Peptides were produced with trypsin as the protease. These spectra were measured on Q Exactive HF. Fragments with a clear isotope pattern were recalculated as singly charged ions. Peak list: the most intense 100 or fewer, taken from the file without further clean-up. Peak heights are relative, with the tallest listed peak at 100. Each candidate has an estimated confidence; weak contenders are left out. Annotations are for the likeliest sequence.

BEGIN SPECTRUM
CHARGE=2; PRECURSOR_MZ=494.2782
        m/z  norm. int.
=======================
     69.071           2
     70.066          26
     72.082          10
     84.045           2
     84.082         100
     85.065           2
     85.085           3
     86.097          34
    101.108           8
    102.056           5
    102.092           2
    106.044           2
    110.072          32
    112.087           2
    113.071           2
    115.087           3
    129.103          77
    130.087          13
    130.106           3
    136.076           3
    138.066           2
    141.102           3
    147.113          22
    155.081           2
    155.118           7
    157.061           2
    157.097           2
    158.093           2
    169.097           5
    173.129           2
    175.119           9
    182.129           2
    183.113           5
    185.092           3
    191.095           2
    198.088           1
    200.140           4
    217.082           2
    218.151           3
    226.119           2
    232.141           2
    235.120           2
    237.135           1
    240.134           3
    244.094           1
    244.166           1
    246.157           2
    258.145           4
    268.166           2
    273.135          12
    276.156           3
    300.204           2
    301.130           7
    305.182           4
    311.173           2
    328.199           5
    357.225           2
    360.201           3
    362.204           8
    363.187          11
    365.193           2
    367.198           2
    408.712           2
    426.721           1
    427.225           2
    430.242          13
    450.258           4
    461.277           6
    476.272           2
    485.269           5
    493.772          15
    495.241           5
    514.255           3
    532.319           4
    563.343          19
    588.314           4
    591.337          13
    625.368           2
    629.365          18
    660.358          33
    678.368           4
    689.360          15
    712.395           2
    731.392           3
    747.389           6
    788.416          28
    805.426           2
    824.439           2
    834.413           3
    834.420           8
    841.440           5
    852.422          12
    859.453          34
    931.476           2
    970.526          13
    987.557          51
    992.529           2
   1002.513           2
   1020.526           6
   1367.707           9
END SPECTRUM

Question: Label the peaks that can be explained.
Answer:
- P immonium, 70.066
- E-H2O immonium, 84.045
- K-NH3 immonium, 84.082
- K-NH3 immonium isotope, 85.085
- L/I immonium, 86.097
- a1, 101.108
- E immonium, 102.056
- y1-H2O, 129.103
- y1-NH3, 130.087
- y1-H2O isotope, 130.106
- y1, 147.113
- b2-H2O, 182.129
- b2-NH3, 183.113
- b2, 200.140
- int GAP, 226.119
- b3-NH3, 240.134
- y2-H2O, 258.145
- y2, 276.156
- a4, 300.204
- b4-NH3, 311.173
- b4, 328.199
- y3, 363.187
- y4, 476.272
- p-H2O++, 485.269
- int PSLSE, 514.255
- b7, 625.368
- y6, 660.358
- b8, 712.395
- y7, 731.392
- y8, 788.416
- b9, 841.440
- y9, 859.453

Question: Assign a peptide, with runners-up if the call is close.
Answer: {"KAGAPSLSEK": 0.99}

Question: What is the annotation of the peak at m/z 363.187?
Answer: Peak m/z 363.187 -> y3: the last 3 residues (SEK), charge 1+.